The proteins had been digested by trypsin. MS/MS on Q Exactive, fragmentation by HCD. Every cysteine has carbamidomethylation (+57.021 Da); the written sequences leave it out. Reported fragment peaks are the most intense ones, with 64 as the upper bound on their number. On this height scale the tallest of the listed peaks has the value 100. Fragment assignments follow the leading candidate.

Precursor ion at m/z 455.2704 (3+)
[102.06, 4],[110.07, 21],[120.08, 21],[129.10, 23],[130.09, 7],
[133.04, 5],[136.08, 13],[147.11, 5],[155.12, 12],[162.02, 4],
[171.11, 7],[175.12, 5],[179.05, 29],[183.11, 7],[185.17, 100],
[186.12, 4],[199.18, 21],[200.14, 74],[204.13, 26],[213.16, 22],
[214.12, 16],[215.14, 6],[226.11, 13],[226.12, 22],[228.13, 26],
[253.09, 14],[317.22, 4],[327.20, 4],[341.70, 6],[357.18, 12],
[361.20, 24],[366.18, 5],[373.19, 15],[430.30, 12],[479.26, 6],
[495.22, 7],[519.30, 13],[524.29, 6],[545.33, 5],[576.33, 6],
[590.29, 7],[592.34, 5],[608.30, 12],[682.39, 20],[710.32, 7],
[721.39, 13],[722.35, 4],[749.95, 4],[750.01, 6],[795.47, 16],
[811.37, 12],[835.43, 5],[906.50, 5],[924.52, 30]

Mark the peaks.
147.11,y1 +K
204.13,y2 +G
317.22,y3 +L
430.30,y4 +L
545.33,y5 +D
682.39,y6 +H
341.70,y6^2
795.47,y7 +L
924.52,y8 +E
519.30,y9^2 +I
576.33,y10^2 +N
213.16,b2 +LV
327.20,b3 +N
524.29,b9^2
129.10,y1-H2O
130.09,y1-NH3
186.12,y2-H2O
906.50,y8-H2O
185.17,a2
357.18,internal-NIE
366.18,internal-LHD
479.26,internal-LHDL
495.22,internal-ELHD
102.06,imm E
110.07,imm H

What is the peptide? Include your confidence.
LVNIELHDLLGK
Estimated confidence: secure

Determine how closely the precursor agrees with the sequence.
The error is +1.7 ppm relative to the theoretical m/z of 455.2696.

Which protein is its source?
Paramyosin (A0A1I8ISG5), residues 1761 to 1772 (other genes whose proteins hold it: 4).

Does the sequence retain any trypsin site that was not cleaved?
Zero.

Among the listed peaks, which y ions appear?
y1, y2, y3, y4, y5, y6, y7, y8, y9 and y10.